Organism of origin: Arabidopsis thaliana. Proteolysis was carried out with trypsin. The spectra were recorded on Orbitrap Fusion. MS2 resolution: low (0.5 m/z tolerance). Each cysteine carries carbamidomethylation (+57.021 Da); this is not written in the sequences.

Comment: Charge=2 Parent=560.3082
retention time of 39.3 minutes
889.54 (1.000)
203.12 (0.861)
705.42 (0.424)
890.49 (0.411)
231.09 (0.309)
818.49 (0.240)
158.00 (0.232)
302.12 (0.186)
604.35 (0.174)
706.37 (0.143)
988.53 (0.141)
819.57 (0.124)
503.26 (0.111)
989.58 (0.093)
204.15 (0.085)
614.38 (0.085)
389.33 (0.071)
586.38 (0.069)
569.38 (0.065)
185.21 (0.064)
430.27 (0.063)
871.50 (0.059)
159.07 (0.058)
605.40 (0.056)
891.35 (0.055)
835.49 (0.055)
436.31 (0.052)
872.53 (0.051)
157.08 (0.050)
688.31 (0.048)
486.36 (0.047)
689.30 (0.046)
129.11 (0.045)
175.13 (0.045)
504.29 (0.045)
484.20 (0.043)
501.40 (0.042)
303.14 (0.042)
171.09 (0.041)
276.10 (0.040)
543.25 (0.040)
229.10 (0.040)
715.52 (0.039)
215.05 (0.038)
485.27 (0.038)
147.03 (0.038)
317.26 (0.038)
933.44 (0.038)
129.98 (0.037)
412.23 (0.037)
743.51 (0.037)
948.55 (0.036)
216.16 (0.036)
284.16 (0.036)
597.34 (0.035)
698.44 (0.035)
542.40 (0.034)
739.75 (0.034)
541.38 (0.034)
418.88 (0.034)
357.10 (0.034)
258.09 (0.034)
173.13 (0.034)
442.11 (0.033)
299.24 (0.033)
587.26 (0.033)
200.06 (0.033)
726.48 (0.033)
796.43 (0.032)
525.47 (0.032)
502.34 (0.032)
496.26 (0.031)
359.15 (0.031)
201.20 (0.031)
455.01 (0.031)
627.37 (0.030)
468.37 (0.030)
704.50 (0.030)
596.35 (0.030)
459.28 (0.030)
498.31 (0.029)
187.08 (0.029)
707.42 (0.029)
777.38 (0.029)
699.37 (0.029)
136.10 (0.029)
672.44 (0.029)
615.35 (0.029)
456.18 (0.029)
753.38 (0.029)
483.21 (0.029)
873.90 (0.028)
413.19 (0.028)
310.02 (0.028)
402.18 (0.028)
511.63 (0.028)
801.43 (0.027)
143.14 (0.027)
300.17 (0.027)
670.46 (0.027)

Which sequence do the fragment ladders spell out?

With a charge of 2+, the precursor at m/z 560.3082 amounts to 1118.602 Da as a neutral molecule.

y ladder, read from the C-terminal end, beginning with water plus a proton (19.018):
y1 147.03: +128.01 = K/Q
y2 276.10: +129.07 = E
y3 389.33: +113.23 = L/I
y4 503.26: +113.93 = N
y5 604.35: +101.09 = T
y6 705.42: +101.07 = T
y7 818.49: +113.07 = L/I
y8 889.54: +71.05 = A
y9 988.53: +98.99 = V
The last y ion falls 131.08 short of MH+, which corresponds to M

b ladder from the N-terminus, baseline proton = 1.007:
b2 231.09: +230.08 = a gap (could be D + D, or E + T, or M + V, in either order)
b3 302.12: +71.03 = A

Calculated mass 1118.601 Da; matched peptide MVALTTNLEK. These steps cannot tell L from I or K from Q.

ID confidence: 99%
Peak labels:
y8 889.54
a2 203.12
y6 705.42
y8 M+1 890.49
b2 231.09
y7 818.49
b3 302.12
y5 604.35
y6 M+1 706.37
y9 988.53
y7 M+1 819.57
y4 503.26
y9 M+1 989.58
y3 389.33
y5-H2O 586.38
y8-H2O 871.50
y5 M+1 605.40
y1-H2O 129.11
y4 M+1 504.29
y2 276.10
y1 147.03
b3-H2O 284.16
b5-H2O 498.31
y7-NH3 801.43